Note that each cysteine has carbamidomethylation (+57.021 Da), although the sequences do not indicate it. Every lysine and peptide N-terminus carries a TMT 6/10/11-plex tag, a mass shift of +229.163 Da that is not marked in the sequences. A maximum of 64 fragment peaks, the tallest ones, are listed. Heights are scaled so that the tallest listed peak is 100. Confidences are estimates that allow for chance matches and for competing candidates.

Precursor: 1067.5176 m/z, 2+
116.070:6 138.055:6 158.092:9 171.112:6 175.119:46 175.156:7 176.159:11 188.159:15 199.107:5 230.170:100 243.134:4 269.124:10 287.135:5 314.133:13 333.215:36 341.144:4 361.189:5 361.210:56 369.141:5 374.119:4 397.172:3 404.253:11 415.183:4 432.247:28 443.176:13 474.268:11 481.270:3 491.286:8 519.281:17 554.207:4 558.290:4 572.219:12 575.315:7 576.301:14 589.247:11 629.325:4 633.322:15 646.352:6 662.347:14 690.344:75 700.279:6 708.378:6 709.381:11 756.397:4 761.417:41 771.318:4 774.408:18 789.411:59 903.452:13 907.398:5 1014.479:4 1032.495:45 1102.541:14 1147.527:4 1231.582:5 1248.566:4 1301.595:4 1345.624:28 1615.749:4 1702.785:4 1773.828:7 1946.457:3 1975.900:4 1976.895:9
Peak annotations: 158.09 y1-NH3, 171.11 int(GL), 175.12 y1, 199.11 int(PT), 230.17 cleaved tag, 243.13 int(LE), 287.14 y2-NH3, 314.13 int(PTD), 333.22 a1, 361.21 b1, 374.12 int(DEE), 404.25 a2, 432.25 b2, 443.18 int(PTDE), 474.27 y4, 491.29 a3, 519.28 b3, 558.29 b4-H2O, 572.22 int(PTDEE), 575.32 y5, 576.30 b4, 629.33 y6-NH3, 633.32 b5, 646.35 y6, 662.35 a6, 690.34 b6, 700.28 int(PTDEEQ), 756.40 y7-H2O, 761.42 a7, 774.41 y7, 789.41 b7, 903.45 y8, 1014.48 y9-H2O, 1032.50 y9, 1102.54 b10, 1147.53 y10, 1231.58 b11, 1248.57 y11, 1345.62 y12, 1615.75 y16, 1702.79 y17, 1773.83 y18
Candidate sequences:
#1 MASGGGVPTDEEQATGLER, 99%
Formula: C84[13C]4H145N24[15N]O34S | Precursor error: -0.2 ppm | Source protein: Cytochrome c oxidase subunit 5B, mitochondrial (COX5B, P10606) | Species: Homo sapiens | Observed mass: 2133.021 Da | Residues whose order the peaks leave open: G16-E18

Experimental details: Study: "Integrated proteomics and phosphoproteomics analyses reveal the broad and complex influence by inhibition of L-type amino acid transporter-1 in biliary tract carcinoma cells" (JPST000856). Sampled organism(s): Homo sapiens. Experimental condition: strain: KKU-213; material: biliary tract cancer cells; extract: whole proteome. The proteins had been digested by trypsin. What were the spectra measured on? Q Exactive.